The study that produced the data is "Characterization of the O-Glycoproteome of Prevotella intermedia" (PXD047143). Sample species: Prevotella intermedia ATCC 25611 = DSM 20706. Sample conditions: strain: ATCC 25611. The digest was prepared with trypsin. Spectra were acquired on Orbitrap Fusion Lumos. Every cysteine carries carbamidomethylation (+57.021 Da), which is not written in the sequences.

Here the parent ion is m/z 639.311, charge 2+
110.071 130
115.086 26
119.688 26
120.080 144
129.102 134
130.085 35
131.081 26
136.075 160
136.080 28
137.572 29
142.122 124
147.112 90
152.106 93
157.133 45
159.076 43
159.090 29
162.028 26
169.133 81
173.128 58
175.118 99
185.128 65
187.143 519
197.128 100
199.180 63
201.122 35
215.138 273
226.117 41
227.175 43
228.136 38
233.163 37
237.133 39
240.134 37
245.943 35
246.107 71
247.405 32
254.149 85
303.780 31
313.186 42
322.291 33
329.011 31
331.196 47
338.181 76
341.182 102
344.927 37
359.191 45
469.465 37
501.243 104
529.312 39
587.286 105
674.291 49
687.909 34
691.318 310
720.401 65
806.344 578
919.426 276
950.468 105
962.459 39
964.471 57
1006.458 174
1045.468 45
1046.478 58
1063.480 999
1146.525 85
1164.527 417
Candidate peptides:
1. LTGSIDW[Trp->Kynurenin]YYR	0.90
Monoisotopic mass: 1276.6088 Da
Cleavages seen: 9 of 9
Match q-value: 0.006
Measured neutral mass: 1276.607 Da
Order not fixed by the main ion series: none
Ions assigned: {"131.08": "TG-CO internal", "136.08": "imm(Y)", "159.08": "TG internal", "159.09": "imm(W)", "173.13": "SI-CO internal", "175.12": "y1", "187.14": "a2", "197.13": "b2-H2O", "201.12": "SI internal", "215.14": "b2", "246.11": "TGS internal", "254.15": "b3-H2O", "331.20": "a4", "338.18": "y2", "341.18": "b4-H2O", "359.19": "b4", "501.24": "y3", "674.29": "y4-NH3", "691.32": "y4", "806.34": "y5", "919.43": "y6", "1006.46": "y7", "1045.47": "y8-H2O", "1046.48": "y8-H2O 13C", "1063.48": "y8", "1146.53": "y9-H2O", "1164.53": "y9"}